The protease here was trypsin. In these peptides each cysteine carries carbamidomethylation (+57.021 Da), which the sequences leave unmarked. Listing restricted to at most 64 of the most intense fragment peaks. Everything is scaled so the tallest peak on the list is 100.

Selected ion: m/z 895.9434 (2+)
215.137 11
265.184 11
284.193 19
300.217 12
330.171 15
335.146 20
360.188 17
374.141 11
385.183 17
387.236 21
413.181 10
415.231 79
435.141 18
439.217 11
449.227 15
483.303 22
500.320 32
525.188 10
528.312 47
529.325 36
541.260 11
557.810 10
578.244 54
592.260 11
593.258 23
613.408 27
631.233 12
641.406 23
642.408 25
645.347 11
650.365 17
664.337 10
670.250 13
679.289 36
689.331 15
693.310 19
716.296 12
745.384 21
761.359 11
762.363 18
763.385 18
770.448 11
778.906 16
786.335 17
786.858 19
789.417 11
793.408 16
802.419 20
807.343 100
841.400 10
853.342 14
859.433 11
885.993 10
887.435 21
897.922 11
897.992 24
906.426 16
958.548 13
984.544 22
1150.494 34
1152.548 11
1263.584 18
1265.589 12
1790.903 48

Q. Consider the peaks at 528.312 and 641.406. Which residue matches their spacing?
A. A gap of 113.094 fits leucine or isoleucine (L/I), residue mass 113.084.

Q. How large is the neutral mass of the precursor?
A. It is 1789.872 Da, since (m/z − 1.00728) × 2 gives that value.

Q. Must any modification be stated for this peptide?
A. None.

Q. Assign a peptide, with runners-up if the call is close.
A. GMLLLIDEVQTGWCR
Certainty: 99%
Lower-ranked matches: n/a

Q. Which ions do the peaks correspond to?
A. 335.15 is y2 | 578.24 is y4 | 679.29 is y5 | 807.34 is y6 | 906.43 is y7 | 1150.49 is y9 | 1263.58 is y10 | 745.38 is y12++ | 415.23 is b4 | 528.31 is b5 | 641.41 is b6 | 984.54 is b9 | 793.41 is y13-NH3++ | 500.32 is a5 | 613.41 is a6 | 887.44 is parent-NH3++

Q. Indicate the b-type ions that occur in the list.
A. b4, b5, b6 and b9.

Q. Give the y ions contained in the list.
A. y2, y4, y5, y6, y7, y9, y10 and y12.

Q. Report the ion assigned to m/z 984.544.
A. The ion observed at m/z 984.544 is b9. It represents the first 9 residues (GMLLLIDEV), charge 1+.